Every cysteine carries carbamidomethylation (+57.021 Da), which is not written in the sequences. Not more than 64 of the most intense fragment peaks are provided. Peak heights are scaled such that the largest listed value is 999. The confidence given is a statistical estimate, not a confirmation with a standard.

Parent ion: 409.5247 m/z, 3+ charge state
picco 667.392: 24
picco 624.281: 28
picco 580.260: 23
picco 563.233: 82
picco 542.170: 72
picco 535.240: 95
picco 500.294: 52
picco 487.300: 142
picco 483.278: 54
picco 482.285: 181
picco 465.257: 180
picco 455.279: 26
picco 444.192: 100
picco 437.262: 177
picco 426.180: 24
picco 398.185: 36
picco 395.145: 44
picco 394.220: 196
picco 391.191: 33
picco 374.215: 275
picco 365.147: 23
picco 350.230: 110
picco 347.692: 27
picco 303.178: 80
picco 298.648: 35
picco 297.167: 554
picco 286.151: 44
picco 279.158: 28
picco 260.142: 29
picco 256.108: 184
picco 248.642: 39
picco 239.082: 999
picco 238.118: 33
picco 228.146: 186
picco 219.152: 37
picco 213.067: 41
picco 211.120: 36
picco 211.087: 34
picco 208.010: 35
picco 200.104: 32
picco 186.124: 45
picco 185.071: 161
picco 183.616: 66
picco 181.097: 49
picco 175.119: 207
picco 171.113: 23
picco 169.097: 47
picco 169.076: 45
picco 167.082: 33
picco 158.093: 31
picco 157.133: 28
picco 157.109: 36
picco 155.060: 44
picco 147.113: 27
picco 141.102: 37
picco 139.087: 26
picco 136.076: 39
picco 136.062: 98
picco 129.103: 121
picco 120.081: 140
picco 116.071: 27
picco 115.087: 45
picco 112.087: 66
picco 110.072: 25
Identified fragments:
imm R-17 112.087
y1-18 157.109
y1-17 158.093
y1 175.119
b2 260.142
y2-17 286.151
y2 303.178
y3 374.215
b4-98 444.192
y4 487.300
b4 542.170
y6-18 667.392
Peptide: KMS(ph)DPTLAQR, 0.98
Chemical formula: C47H84N15O19PS
Calculated mass: 1225.5526 Da
Error: -0.3 ppm
Explained intensity: 19%
Backbone bonds with an ion: 6 of 9
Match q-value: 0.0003
Protein's organism: Neurospora crassa
Precursor neutral mass: 1225.552 Da
Residues whose order the peaks leave open: K1-M2, S3-D4, P5-T6

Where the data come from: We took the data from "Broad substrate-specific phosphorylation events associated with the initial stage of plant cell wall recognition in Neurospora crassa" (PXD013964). Taxonomy: Neurospora crassa. Proteolysis: trypsin. Mass spectrometer used: Q Exactive.